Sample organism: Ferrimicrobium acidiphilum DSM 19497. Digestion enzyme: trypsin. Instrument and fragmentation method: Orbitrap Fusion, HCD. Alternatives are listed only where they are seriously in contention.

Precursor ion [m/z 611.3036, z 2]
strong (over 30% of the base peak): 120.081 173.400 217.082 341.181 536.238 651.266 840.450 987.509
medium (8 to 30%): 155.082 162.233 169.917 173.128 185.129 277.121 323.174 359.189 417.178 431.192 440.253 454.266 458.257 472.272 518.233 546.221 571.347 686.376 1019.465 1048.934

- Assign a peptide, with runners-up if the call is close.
  #1 IASSIVDPGFES: 99%

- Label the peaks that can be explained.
  120.081 (imm(F)), 155.082 (int. PG), 185.129 (b2+), 217.082 (y2-H2O+), 277.121 (int. FE), 341.181 (b4-H2O+), 359.189 (b4+), 417.178 (int. DPGF), 431.192 (int. PGFE), 454.266 (b5-H2O+), 472.272 (b5+), 518.233 (y5-H2O+), 536.238 (y5+), 571.347 (b6+), 651.266 (y6+), 686.376 (b7+), 840.450 (b9+), 987.509 (b10+), 1019.465 (y10-H2O+)

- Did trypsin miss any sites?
  Zero missed sites.

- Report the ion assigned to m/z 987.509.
  m/z 987.509 is labelled b10+, which refers to the first 10 residues (IASSIVDPGF), charge 1+.